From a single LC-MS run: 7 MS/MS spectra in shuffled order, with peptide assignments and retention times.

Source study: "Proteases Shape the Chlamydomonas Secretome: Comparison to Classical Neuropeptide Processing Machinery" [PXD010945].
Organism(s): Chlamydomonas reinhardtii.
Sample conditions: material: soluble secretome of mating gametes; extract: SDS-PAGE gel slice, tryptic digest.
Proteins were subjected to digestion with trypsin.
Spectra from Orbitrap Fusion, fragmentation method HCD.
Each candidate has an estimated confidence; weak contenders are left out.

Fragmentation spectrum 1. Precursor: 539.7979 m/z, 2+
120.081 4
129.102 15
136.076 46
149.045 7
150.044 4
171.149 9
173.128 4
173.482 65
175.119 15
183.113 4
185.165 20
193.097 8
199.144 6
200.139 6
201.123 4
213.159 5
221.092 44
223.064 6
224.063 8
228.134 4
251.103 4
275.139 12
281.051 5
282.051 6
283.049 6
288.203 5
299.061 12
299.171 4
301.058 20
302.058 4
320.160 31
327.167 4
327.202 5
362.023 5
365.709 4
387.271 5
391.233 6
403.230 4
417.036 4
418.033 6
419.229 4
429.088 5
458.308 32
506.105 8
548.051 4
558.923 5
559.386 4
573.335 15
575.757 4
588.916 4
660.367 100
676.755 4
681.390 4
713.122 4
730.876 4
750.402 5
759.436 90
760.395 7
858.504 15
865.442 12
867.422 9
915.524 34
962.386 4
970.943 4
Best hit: YGVVSDAVLR [high, 99%]
Explained peaks: y1 175.119, y2 288.203, y3 387.271, y4 458.308, y5 573.335, y6 660.367, y7 759.436, y8 858.504, y9 915.524, b2 221.092, b3 320.160, b4 419.229, a2 193.097, a4 391.233, VV-CO internal 171.149, VL-CO internal 185.165, VV internal 199.144, VL internal 213.159, immonium Y 136.076
Retention time: 67.3 min

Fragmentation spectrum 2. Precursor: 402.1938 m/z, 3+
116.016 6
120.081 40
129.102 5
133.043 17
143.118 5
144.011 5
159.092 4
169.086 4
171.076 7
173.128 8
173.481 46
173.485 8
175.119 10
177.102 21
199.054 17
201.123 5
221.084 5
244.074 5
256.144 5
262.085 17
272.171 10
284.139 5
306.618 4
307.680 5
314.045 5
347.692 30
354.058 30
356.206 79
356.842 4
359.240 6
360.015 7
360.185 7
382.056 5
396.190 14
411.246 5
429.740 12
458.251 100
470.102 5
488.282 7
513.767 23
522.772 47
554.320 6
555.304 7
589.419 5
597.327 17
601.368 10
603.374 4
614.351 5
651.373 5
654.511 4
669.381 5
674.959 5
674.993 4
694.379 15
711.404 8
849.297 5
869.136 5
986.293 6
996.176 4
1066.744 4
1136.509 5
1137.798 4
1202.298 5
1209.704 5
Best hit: C(+57.02)EGFPWRPR [high, 99%]
Explained peaks: y1 175.119, y2 272.171, y4 614.351, y4 2+ 307.680, y5 711.404, y5 2+ 356.206, y6 2+ 429.740, y7 2+ 458.251, y8 2+ 522.772, y3-NH3 411.246, y4-NH3 597.327, y5-NH3 694.379, y5-NH3 2+ 347.692, y8-H2O 2+ 513.767, a1 133.043, a2 262.085, precursor-H2O 3+ 396.190, PW-CO internal 256.144, PW internal 284.139, immonium F 120.081, immonium W 159.092
Retention time: 65.4 min

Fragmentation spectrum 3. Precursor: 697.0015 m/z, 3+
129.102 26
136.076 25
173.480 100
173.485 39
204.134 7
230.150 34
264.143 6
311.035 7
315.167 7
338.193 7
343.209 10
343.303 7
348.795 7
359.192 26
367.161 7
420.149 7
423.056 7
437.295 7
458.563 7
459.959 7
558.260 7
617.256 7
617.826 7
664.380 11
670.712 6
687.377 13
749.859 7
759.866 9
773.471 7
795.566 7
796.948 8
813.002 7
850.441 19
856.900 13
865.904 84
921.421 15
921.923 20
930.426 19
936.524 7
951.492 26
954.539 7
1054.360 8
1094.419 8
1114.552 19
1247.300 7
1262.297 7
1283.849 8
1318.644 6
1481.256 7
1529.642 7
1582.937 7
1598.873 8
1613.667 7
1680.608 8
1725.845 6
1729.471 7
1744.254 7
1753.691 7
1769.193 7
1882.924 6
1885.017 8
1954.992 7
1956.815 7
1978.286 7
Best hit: TKEPDAEGFYTYTRPEGK [high, 99%]
Explained peaks: y2 204.134, y6 687.377, y7 850.441, y8 951.492, y9 1114.552, y11 1318.644, y13 2+ 759.866, y15 2+ 865.904, y16 2+ 930.426, b2 230.150, b3 359.192, y1-H2O 129.102, y3-H2O 315.167, y15-H2O 2+ 856.900, y16-H2O 2+ 921.421, PDAEGF internal 617.256, immonium Y 136.076, y16-H2O 2+ 13C 921.923
Retention time: 58.4 min

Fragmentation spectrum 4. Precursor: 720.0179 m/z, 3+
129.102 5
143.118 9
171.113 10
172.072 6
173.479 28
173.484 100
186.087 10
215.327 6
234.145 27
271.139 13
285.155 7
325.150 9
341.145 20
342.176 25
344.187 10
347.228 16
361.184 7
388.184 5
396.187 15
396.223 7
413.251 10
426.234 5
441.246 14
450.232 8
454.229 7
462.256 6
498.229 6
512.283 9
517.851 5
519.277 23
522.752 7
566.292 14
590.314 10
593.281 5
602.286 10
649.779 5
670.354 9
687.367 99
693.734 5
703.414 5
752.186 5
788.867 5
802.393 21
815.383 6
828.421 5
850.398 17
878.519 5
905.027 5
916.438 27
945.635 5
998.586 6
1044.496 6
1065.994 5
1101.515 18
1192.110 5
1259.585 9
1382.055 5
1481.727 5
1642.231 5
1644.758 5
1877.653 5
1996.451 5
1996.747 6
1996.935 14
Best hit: VANGVAASSAAGTGQNDPAGDISK [high, 99%]
Explained peaks: y2 234.145, y3 347.228, y4 462.256, y5 519.277, y6 590.314, y7 687.367, y7 2+ 344.187, y8 802.393, y9 916.438, y10 1044.496, y10 2+ 522.752, y11 1101.515, y13 1259.585, b2 171.113, b3 285.155, b4 342.176, b5 441.246, b6 512.283, b8 670.354, b10 828.421, y1-H2O 129.102, y19-H2O 2+ 850.398, b4-NH3 325.150, b7-NH3 566.292, a2 143.118, a5 413.251, NG internal 172.072, AN internal 186.087, NGV internal 271.139, DPAG internal 341.145, PAGDI internal 454.229
Retention time: 47.6 min

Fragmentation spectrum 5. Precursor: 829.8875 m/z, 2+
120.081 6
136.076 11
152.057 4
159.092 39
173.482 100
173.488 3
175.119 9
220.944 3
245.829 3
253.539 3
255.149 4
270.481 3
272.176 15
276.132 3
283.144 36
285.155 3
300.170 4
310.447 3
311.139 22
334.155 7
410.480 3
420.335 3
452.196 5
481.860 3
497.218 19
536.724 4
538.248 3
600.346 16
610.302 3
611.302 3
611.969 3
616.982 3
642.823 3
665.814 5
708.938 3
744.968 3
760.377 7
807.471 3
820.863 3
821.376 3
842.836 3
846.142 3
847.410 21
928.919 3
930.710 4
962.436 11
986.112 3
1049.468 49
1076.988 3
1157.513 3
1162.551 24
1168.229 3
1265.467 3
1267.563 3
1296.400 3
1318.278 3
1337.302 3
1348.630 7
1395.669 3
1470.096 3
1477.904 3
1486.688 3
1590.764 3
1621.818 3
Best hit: YFWLSDSC(+57.02)PQTVR [high, 99%]
Explained peaks: y1 175.119, y5 600.346, y6 760.377, y7 847.410, y8 962.436, y9 1049.468, y10 1162.551, y11 1348.630, b2 311.139, b3 497.218, b4 610.302, y11-H2O 2+ 665.814, a2 283.144, precursor-NH3 2+ 821.376, WL-CO internal 272.176, WL internal 300.170, FW internal 334.155, immonium F 120.081, immonium Y 136.076, immonium W 159.092
Retention time: 93.6 min

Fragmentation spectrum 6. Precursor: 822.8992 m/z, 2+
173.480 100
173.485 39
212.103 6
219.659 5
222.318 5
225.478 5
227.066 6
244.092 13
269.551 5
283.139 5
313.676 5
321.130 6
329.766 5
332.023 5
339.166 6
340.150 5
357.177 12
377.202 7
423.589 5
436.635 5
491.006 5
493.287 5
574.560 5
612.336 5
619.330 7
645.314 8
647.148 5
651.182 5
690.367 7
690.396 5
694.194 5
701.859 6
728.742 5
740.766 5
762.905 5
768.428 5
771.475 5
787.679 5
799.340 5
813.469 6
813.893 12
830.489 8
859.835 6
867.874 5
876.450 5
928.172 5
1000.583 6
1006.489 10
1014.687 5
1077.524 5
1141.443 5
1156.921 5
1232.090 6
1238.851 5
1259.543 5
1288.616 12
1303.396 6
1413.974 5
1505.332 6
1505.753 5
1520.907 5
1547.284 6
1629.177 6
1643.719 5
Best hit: QDLPNAMNAAEITEK [high, 99%]
Explained peaks: y3 377.202, y5 619.330, y6 690.367, y9 1006.489, y10 1077.524, y12 1288.616, b2 244.092, b3 357.177, b2-NH3 227.066, b3-H2O 339.166, b3-NH3 340.150, precursor-H2O 2+ 813.893
Retention time: 73.1 min

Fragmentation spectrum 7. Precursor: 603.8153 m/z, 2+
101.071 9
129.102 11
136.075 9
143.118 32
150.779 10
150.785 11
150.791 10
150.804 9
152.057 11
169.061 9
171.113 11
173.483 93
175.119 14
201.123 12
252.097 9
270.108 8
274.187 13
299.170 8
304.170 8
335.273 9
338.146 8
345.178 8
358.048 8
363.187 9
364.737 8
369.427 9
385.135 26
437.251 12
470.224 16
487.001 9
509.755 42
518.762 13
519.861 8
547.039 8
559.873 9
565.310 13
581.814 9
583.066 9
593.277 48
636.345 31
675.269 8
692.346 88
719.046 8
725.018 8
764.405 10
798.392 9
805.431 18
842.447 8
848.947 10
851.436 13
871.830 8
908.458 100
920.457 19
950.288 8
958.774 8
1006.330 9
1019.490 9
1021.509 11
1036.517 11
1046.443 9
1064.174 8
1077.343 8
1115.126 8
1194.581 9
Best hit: GLQGSQAQYVR [high, 99%]
Explained peaks: y1 175.119, y2 274.187, y3 437.251, y4 565.310, y5 636.345, y6 764.405, y7 851.436, y8 908.458, y9 1036.517, y9 2+ 518.762, b2 171.113, b3 299.170, y9-NH3 1019.490, y9-H2O 2+ 509.755, a2 143.118, immonium Q 101.071, immonium Y 136.075
Probable co-eluting peptide: EGTDIVTETDK/2 at m/z 604.29, with y3 363.187, y5 593.277, y6 692.346, y7 805.431, y8 920.457, y9 1021.509
Retention time: 38.4 min